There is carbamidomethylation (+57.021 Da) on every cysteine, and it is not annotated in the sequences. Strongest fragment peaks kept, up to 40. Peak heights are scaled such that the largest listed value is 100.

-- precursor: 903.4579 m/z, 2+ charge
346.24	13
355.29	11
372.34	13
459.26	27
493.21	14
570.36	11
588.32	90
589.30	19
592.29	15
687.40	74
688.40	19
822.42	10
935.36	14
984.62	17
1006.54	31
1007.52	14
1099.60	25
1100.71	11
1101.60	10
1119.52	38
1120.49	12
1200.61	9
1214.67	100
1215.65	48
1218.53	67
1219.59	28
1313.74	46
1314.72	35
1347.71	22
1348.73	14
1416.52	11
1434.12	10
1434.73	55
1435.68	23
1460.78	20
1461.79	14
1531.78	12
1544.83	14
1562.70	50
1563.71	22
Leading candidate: unassigned
Observed mass: 1804.901 Da

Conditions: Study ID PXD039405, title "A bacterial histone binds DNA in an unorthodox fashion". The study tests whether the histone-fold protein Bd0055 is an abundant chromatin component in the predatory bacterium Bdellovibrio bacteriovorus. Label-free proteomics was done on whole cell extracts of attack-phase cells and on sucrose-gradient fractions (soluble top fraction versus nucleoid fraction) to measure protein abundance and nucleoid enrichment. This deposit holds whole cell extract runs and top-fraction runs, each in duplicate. Recorded for this sample: organism: Bdellovibrio bacteriovorus; material: cells; extract: sucrose gradient top fraction (soluble cytosolic proteins); method: LTQ Orbitrap Velos, CID, 120 min stepped gradient. The peptides result from digestion with trypsin. Fragmentation: CID. MS2 resolution: low (0.5 m/z tolerance).